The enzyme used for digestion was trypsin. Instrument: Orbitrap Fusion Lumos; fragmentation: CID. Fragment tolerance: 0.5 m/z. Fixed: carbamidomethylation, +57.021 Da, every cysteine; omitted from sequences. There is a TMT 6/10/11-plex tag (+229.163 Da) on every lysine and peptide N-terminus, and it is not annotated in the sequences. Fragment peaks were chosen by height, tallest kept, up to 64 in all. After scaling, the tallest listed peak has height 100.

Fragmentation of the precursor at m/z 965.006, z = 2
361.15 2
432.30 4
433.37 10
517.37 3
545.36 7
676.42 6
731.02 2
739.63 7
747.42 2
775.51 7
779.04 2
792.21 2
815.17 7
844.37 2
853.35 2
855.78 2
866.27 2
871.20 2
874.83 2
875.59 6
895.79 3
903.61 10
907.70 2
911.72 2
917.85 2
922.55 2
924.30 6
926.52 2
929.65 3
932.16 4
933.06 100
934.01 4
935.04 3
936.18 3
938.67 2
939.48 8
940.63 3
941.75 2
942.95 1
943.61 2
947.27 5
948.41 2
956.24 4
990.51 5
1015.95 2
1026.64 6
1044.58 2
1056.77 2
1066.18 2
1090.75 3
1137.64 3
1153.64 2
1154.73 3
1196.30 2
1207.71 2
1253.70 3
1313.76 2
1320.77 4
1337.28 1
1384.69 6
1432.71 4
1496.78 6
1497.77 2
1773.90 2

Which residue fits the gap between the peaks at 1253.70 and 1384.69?
It works out to 130.99, which fits methionine (M) (residue mass 131.04).

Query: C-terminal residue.
Lysine, i.e. K.

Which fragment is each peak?
432.30 -> b2, 433.37 -> y2, 517.37 -> a3, 545.36 -> b3, 676.42 -> b4, 747.42 -> a5, 775.51 -> b5, 875.59 -> a6, 903.61 -> b6, 939.48 -> y6, 940.63 -> y6 isotope, 956.24 -> parent-H2O++, 990.51 -> b7, 1026.64 -> y7, 1137.64 -> y8-NH3, 1154.73 -> y8, 1253.70 -> y9, 1384.69 -> y10, 1496.78 -> b11

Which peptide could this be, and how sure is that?
MAIMVQSPM[Oxidation]FDGK 0.99